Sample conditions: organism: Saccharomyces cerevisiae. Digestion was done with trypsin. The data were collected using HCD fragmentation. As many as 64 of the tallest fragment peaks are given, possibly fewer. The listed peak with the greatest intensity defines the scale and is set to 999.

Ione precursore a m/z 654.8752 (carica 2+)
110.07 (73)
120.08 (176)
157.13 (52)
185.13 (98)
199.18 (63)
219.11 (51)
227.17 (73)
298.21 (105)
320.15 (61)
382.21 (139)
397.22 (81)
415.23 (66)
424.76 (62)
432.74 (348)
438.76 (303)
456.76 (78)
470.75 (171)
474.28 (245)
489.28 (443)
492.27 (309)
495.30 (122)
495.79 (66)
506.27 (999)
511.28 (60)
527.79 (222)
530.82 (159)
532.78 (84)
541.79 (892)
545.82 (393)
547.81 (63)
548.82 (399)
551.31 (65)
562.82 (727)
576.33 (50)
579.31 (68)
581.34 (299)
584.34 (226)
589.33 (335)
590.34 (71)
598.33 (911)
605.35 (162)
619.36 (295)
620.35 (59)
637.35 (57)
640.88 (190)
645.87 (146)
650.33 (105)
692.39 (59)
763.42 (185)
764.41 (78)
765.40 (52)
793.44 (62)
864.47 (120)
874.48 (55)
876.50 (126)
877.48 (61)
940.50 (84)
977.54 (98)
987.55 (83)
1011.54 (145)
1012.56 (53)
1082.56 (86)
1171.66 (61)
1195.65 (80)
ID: LIAYQREFLR
Confidence in the match: fairly high
Calculated mass: 1307.7350 Da
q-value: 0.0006
Residues the ladder does not order: Y4-Q5, R6-E7, L9-R10
Peak labels: 506.27 y(7)(2+) | 598.33 y(9)(2+) | 541.79 y(8)(2+) | 589.33 b(5) | 120.08 F immonium | 645.87 p-18(2+) | 1011.54 y(7) | 298.21 b(3) | 1082.56 y(8) | 532.78 y(8)-18(2+) | 1195.65 y(9) | 227.17 b(2) | 199.18 a(2) | 511.28 b(8)(2+) | 874.48 b(7)